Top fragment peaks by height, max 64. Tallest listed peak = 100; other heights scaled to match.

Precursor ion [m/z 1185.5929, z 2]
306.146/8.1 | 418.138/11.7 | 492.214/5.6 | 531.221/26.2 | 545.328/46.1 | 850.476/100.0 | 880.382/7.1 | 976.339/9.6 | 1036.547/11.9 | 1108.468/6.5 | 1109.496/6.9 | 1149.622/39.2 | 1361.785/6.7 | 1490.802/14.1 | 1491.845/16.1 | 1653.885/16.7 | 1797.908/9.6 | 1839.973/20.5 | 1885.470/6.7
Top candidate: DGMNIWYEVILADPAHPTISK
ID confidence: 0.99
Lower-ranked matches: n/a
Elemental formula: C108H164N26O32S; Precursor error: -0.6 ppm; Matched intensity: 83%; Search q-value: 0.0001; Source protein: 50S ribosomal protein L15e (rpl15e, A0A060HL07); Protein's organism: Nitrososphaera viennensis; Precursor neutral mass: 2369.171 Da; Order not shown by the fragments: D1-N4, A12-D13, P14-H16, P17-K21
Annotated peaks: 545.328 is y5 | 850.476 is y8 | 1036.547 is y10 | 1149.622 is y11 | 1361.785 is y13 | 1490.802 is y14 | 1653.885 is y15 | 1839.973 is y16 | 418.138 is b4 | 531.221 is b5 | 880.382 is b7 | 1108.468 is b9

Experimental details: Taxon: Nitrososphaera viennensis EN76. Sample conditions: strain: EN76; material: cells; treatment: copper limitation (TETA chelator); time: 13 days; extract: TRIzol protein extract. The sample was digested using trypsin. MS/MS acquired on Q Exactive Plus. The peak lists were processed by MaxQuant, which moves fragments of known charge to their 1+ m/z.